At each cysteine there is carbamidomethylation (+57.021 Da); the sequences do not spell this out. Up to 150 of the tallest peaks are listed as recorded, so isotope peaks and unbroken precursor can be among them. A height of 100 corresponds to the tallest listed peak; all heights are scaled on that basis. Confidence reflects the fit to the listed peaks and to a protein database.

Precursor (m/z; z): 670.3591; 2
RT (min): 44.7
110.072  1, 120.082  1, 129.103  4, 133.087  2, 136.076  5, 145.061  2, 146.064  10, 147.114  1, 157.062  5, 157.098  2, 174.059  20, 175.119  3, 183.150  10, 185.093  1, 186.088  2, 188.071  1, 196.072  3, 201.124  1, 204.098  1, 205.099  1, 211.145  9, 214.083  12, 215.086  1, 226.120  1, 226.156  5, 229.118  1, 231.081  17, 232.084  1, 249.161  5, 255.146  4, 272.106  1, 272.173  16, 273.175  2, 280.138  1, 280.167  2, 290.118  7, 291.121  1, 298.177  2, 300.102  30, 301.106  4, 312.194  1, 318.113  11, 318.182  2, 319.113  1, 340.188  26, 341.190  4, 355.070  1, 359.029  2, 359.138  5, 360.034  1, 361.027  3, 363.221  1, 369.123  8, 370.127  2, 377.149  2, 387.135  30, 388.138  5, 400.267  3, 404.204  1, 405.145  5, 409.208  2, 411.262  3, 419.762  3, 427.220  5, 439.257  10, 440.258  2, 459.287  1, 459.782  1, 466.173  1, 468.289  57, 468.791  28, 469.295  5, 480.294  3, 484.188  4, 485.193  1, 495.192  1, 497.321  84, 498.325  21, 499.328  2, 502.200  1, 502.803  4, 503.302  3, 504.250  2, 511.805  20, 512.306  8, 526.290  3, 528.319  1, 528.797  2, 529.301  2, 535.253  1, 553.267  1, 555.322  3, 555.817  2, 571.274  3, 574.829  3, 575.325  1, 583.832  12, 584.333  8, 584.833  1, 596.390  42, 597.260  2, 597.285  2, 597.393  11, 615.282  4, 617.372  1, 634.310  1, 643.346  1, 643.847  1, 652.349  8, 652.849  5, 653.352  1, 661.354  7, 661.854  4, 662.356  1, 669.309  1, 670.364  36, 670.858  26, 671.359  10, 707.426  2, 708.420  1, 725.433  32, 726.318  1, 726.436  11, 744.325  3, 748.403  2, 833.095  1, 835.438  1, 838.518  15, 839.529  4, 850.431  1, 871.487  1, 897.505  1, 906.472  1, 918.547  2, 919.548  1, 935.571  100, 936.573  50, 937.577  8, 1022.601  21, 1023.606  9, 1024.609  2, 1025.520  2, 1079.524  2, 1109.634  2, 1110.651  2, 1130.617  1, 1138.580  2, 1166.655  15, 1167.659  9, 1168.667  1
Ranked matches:
1. [Acetyl]-MGSSPLEVPKPR (prob. 0.99)
Modifications: acetylation on the N-terminus
Calculated mass: 1338.6966 Da
Precursor mass error: +5.3 ppm
Intensity explained: 81%
Source protein: Phosphatidylinositol-3,5-bisphosphate 3-phosphatase MTMR14 (MTMR14, Q8NCE2)
Residues: 527-538
Taxon: Homo sapiens
Precursor neutral mass: 1338.704 Da
Explained peaks:
175.119: y1
272.173: y2
400.267: y3
497.321: y4
596.390: y5
725.433: y6
363.221: y6^2+
838.518: y7
419.762: y7^2+
935.571: y8
468.289: y8^2+
1022.601: y9
511.805: y9^2+
1109.634: y10
555.322: y10^2+
1166.655: y11
583.832: y11^2+
174.059: b1
231.081: b2
318.113: b3
405.145: b4
502.200: b5
615.282: b6
744.325: b7
255.146: y2-NH3
480.294: y4-NH3
707.426: y6-H2O
918.547: y8-NH3
459.287: y8-H2O^2+
502.803: y9-H2O^2+
574.829: y11-H2O^2+
300.102: b3-H2O
387.135: b4-H2O
484.188: b5-H2O
726.318: b7-H2O
146.064: a1
290.118: a3
377.149: a4
661.354: prec-H2O^2+
145.061: int(GS)
157.098: int(SP-CO)
183.150: int(PL-CO)
185.093: int(SP)
201.124: int(EV-CO)
211.145: int(PL)
226.156: int(PK)
229.118: int(EV)
280.167: int(SPL-H2O)
298.177: int(SPL)
340.188: int(PLE)
427.220: int(SPLE)
439.257: int(PLEV)
232.084: b2 M+1
273.175: y2 M+1
291.121: a3 M+1
301.106: b3-H2O M+1
341.190: int(PLE) M+1
388.138: b4-H2O M+1
440.258: int(PLEV) M+1
468.791: y8^2+ M+1
469.295: y8^2+ M+2
485.193: b5-H2O M+1
498.325: y4 M+1
499.328: y4 M+2
503.302: y9-H2O^2+ M+1
512.306: y9^2+ M+1
584.333: y11^2+ M+1
584.833: y11^2+ M+2
597.393: y5 M+1
661.854: prec-H2O^2+ M+1
662.356: prec-H2O^2+ M+2
726.436: y6 M+1
919.548: y8-NH3 M+1
936.573: y8 M+1
937.577: y8 M+2
1023.606: y9 M+1
1024.609: y9 M+2
1167.659: y11 M+1
1168.667: y11 M+2

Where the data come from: Sample origin: Homo sapiens. The proteins were cleaved with trypsin. How were the ions fragmented? By HCD.